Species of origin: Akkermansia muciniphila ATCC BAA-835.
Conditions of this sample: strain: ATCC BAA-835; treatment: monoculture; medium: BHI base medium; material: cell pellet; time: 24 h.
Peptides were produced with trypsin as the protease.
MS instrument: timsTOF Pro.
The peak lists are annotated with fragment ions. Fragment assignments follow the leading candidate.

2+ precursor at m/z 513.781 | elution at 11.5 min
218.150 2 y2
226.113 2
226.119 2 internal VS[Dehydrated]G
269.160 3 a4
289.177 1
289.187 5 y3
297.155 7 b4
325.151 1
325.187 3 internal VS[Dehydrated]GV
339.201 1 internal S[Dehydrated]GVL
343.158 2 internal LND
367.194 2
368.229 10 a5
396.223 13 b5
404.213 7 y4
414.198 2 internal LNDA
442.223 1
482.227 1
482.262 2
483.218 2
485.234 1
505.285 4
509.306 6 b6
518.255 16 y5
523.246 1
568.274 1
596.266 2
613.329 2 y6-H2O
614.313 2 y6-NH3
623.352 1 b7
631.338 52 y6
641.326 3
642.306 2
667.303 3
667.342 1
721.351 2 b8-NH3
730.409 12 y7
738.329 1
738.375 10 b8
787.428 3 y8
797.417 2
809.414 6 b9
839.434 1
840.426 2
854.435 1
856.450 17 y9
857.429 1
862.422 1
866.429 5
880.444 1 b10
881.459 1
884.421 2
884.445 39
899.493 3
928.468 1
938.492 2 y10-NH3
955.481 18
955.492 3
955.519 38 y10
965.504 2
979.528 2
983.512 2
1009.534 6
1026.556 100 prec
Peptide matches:
1. AVS[Dehydrated]GVLNDAAK, 90%
Formula: C44H75N13O15
Calculated monoisotopic mass: 1025.5506 Da
Explained intensity: 72%
Backbone bonds with an ion: 10 of 10
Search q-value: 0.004